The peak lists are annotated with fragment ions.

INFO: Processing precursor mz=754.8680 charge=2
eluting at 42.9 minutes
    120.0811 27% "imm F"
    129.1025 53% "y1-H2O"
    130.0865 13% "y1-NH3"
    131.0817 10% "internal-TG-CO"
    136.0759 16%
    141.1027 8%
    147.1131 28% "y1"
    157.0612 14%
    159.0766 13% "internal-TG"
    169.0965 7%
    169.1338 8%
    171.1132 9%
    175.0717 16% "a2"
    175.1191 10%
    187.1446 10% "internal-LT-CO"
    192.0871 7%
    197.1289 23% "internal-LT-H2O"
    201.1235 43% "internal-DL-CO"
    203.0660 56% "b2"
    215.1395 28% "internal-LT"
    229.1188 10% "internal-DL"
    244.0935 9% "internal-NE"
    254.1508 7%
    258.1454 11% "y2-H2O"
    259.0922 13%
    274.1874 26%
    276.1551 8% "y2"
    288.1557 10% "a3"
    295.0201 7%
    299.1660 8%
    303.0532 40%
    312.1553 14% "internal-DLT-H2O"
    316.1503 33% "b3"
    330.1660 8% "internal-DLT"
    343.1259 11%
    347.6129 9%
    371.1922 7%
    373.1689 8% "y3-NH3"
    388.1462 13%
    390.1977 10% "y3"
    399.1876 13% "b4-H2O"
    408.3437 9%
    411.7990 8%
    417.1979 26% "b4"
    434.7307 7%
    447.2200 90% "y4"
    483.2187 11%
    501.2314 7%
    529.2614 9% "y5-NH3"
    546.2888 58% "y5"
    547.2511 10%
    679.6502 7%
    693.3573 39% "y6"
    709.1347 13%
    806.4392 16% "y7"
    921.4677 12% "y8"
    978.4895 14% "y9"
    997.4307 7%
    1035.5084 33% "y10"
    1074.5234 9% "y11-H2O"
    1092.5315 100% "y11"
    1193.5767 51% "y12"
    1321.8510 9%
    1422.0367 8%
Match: SDLTGGGDLFVGNEK - confident, 99%
Chemical formula: C64H101N17O25
Calculated mass: 1507.7155 Da
Precursor error: +4.0 ppm
Intensity explained: 74%
Source protein: Keratin, type I cytoskeletal 20 (KRT20, P35900)
Location: 57-71
Species: Homo sapiens
Measured neutral mass: 1507.721 Da
Termini: one end was not made by the enzyme
Stretches of unproven order: S1-D2

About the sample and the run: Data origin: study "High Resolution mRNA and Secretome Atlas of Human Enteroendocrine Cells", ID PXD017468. The sample analysed here came from Homo sapiens. Conditions of this sample: material: organoid conditioned medium; treatment: forskolin; dose: 10 µM; time: 24 h secretion after 5 days differentiation; extract: 10 kDa filtrate, endogenous peptides. Enzyme: trypsin. The fragmentation method was HCD, and the measurements were made on Q Exactive HF.